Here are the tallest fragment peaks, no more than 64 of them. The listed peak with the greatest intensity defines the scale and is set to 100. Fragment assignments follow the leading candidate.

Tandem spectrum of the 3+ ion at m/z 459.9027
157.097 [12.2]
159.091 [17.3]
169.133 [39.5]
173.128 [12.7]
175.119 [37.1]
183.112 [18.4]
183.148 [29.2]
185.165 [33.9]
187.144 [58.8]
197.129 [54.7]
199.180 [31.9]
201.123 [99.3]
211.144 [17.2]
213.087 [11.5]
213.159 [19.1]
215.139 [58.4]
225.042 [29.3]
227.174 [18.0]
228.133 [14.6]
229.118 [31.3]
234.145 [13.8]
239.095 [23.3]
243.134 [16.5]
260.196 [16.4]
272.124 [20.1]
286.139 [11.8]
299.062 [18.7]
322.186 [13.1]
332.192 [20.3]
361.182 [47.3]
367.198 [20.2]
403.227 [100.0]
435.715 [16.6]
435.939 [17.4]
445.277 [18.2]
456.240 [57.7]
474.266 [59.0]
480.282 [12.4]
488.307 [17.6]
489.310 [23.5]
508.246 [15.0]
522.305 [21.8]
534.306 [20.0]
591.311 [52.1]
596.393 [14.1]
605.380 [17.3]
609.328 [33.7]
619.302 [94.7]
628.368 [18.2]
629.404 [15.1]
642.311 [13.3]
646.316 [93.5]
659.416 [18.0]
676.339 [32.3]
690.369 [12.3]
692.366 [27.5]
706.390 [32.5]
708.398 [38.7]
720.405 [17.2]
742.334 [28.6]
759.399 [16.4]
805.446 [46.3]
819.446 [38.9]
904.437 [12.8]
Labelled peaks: 175.119 [y1 +R] | 361.182 [y3 +GE] | 474.266 [y4 +I] | 646.316 [y6 +GD] | 759.399 [y7 +I] | 456.240 [b4] | 619.302 [b5 +Y] | 904.437 [b8 +IGD] | 591.311 [a5] | 286.139 [internal IGD]
Suggested sequence: RPAMYIGDIGER
Conf.: confident
Modified residues: none
Calculated mass: 1376.6871 Da
Mass error: -0.6 ppm
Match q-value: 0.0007
Termini: one end was not made by the enzyme
Stretches of unproven order: R1-M4, G7-D8, G10-E11

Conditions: organism=Aquifex aeolicus. Digestion enzyme: trypsin. Acquisition: HCD on Q Exactive.